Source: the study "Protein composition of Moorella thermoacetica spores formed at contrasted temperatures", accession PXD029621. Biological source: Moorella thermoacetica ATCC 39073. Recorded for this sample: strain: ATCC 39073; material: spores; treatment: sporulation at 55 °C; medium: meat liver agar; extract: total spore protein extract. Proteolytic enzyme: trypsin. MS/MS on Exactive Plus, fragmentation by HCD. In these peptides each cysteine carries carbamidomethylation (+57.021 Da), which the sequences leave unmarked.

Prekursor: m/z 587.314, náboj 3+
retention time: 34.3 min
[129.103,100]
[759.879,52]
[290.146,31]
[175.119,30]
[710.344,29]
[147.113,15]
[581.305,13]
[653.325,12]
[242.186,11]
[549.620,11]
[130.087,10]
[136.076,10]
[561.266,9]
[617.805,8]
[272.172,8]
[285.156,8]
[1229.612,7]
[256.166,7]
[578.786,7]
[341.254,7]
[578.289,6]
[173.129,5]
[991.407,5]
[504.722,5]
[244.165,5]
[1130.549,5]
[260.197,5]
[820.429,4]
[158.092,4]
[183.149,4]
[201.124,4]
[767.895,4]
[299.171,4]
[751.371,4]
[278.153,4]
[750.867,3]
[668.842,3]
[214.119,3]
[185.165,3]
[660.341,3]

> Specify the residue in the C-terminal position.
Arginine [R].

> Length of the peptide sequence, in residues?
16 residues.

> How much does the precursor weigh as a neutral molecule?
1758.920 Da = 3 × (m/z − 1.00728).

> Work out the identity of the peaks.
y(1) +R	175.119
y(2) +D	290.146
y(9)(2+)	504.722
y(11)(2+) +LI	617.805
y(12)(2+) +A	653.325
y(13)(2+) +N	710.344
y(14)(2+) +V	759.879
y(15)(3+) +K	549.620
b(2) +IK	242.186
b(3) +V	341.254
y(1)-17	158.092
y(9)-17	991.407
y(14)-18(2+)	750.867
y(14)-17(2+)	751.371
int(VN)	214.119
int(VNA)	285.156
int(NAL)	299.171

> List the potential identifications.
IKVNALIGTSSDRDDR
Estimated confidence: near certain, 99%